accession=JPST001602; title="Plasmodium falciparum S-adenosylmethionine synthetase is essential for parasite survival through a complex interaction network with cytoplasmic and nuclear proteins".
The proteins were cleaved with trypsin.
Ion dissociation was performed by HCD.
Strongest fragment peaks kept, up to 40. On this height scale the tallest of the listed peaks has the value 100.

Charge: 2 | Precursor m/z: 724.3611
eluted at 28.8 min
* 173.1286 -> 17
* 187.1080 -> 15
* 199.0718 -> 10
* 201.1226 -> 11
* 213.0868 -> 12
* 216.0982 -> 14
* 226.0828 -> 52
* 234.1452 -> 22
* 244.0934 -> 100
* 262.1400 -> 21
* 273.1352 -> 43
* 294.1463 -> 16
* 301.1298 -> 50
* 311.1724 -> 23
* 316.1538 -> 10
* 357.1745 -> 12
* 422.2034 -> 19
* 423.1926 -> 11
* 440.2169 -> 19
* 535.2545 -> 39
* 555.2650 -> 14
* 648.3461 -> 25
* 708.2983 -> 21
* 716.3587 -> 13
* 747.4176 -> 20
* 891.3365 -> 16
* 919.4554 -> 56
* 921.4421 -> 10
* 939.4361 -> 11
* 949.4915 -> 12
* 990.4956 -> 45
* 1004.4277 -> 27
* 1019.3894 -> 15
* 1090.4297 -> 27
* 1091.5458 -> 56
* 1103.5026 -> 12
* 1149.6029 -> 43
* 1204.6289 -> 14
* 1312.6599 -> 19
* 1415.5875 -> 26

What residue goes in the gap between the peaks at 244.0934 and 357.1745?
The interval measures 113.0811 and matches leucine or isoleucine (L/I), residue mass 113.0841.

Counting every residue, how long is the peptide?
Its length is 13 residues.

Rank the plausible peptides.
ENITAGDVIC[Carbamidomethyl]IDK
Conf.: firm

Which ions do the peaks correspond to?
  262.1400 y2
  535.2545 y4
  648.3461 y5
  747.4176 y6
  919.4554 y8
  990.4956 y9
  1091.5458 y10
  1204.6289 y11
  244.0934 b2
  357.1745 b3
  226.0828 b2-H2O
  440.2169 b4-H2O
  216.0982 a2

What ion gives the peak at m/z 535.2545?
You are looking at y4 at m/z 535.2545, which corresponds to the last 4 residues (CIDK), charge 1+.

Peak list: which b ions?
b2 and b3.

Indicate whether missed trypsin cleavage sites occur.
No missed sites.